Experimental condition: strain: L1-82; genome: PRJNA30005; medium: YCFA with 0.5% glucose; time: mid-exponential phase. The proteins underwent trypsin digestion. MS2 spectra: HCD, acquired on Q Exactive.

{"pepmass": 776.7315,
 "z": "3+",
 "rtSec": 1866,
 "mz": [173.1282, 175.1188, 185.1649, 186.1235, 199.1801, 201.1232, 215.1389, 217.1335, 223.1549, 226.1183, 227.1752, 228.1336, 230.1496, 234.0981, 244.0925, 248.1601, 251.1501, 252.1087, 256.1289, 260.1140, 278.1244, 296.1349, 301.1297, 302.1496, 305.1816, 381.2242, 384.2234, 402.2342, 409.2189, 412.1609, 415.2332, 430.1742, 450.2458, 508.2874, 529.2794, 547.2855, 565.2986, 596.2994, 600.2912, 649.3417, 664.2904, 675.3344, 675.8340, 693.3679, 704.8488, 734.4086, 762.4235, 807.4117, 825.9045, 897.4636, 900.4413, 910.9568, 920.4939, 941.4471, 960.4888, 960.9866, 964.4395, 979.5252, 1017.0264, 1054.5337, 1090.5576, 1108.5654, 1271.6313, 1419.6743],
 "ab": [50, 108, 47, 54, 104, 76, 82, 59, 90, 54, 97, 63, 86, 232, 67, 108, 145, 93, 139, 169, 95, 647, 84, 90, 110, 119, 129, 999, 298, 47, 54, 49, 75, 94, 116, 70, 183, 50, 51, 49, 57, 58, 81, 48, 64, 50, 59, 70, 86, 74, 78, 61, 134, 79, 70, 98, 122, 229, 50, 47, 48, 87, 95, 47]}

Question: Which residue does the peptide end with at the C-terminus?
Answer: Lysine (K).

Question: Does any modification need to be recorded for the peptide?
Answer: Negative.

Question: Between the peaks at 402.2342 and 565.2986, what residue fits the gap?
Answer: The peaks are 163.0644 apart, matching tyrosine (Y) with residue mass 163.0633.

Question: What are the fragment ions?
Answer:
y4+ 402.2342
b3+ 296.1349
b4+ 409.2189
y9+ 979.5252
y5+ 565.2986
HL internal 251.1501
PGT internal 256.1289
b10+ 920.4939
y4-H2O+ 384.2234
a4+ 381.2242
b11++ 529.2794
y3+ 305.1816
y2+ 248.1601
y18++ isotope 960.9866
b3-H2O+ 278.1244
y11+ 1271.6313
b5+ 508.2874
HL-CO internal 223.1549
PFG internal 302.1496
y10+ 1108.5654
y2-H2O+ 230.1496
b16++ 825.9045
HY internal 301.1297
b13++ isotope 675.8340
y18++ 960.4888
y5-H2O+ 547.2855
b9+ 807.4117
y12++ 704.8488
GGI internal 228.1336
y17++ 910.9568
b13++ 675.3344
PFGI internal 415.2332
y19++ 1017.0264
HYE internal 430.1742
b7+ 693.3679
y10-H2O+ 1090.5576
HYE-H2O internal 412.1609

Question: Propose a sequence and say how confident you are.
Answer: GTHLVNAGGIHYEPFGIYPGTK
Conf.: confident
Lower-ranked matches: none

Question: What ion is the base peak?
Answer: The peak at m/z 402.2342 comes from y4+, that is, the last 4 residues (PGTK), charge 1+.

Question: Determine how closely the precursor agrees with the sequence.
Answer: Calc. m/z 776.7306, error +1.2 ppm.

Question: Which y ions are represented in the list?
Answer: y2, y3, y4, y5, y9, y10, y11, y12, y17, y18 and y19.